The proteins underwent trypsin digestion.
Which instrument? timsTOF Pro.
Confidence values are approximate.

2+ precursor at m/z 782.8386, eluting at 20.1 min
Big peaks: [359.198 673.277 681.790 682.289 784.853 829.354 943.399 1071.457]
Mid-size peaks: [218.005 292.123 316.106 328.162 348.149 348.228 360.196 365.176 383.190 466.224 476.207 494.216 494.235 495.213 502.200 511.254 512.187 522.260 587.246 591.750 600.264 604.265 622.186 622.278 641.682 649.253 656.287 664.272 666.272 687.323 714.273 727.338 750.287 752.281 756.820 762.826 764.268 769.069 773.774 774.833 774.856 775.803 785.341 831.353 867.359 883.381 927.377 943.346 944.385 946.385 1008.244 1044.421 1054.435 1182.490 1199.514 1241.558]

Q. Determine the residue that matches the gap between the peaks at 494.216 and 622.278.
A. The gap is 128.062, which matches glutamine (Q), residue mass 128.059.

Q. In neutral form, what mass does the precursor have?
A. 1563.663 Da, i.e. (m/z − 1.00728) × 2.

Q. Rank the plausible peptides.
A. TTYQQNFC(+57.02)YPSR
Estimated confidence: 99%
Close rivals: nothing close

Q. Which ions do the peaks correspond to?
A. 682.289: y(5), 943.399: y(7), 359.198: y(3), 1071.457: y(8), 681.790: y(10) 2+, 829.354: y(6), 673.277: y(10)-NH3 2+, 522.260: y(4), 1199.514: y(9), 292.123: int(YQ), 494.216: b(4), 622.278: b(5), 348.149: b(3)-H2O, 600.264: y(9) 2+, 591.750: y(9)-NH3 2+, 883.381: b(7), 1054.435: y(8)-NH3, 664.272: y(5)-H2O, 1182.490: y(9)-NH3, 466.224: a(4), 604.265: b(5)-H2O, 476.207: b(4)-H2O

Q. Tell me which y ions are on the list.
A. y3, y4, y5, y6, y7, y8, y9 and y10.